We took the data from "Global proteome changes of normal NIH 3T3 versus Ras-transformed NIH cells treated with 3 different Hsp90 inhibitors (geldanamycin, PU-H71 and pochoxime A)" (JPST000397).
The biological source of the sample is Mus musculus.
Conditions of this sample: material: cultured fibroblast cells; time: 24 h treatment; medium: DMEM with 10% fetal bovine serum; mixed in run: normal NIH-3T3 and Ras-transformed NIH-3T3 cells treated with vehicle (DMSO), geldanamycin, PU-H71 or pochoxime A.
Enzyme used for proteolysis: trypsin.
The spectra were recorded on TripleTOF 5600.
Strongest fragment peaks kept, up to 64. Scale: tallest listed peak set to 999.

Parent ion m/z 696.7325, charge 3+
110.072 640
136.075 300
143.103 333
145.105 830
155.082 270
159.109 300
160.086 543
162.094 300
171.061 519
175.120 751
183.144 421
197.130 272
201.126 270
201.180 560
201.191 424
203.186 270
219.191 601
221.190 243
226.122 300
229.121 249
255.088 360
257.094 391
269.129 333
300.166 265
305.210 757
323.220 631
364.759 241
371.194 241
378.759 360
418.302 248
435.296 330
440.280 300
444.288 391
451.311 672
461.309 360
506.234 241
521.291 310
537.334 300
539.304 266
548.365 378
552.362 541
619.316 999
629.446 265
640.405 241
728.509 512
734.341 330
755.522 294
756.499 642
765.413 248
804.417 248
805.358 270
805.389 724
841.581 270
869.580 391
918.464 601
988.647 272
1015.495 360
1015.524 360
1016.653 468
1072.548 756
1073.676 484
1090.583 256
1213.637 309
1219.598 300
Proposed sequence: (itraq8)-RPVVLFGPIADIAMER
Reliability: 99%
PTMs: an iTRAQ 8-plex tag on the N-terminus; Molecular formula: C88[13C]7H158N25[15N]O24S; Precursor mass error: -5.3 ppm
Fragment assignments:
175.120  y1
305.210  intact tag
378.759  b4^2
435.296  b5^2
461.309  b1
506.234  y4
537.334  b7^2
619.316  y5
629.446  a3
640.405  b3-17
728.509  a4
734.341  y6
756.499  b4
805.389  y7
869.580  b5
918.464  y8
1015.524  y9
1016.653  b6
1072.548  y10
1073.676  b7
1219.598  y11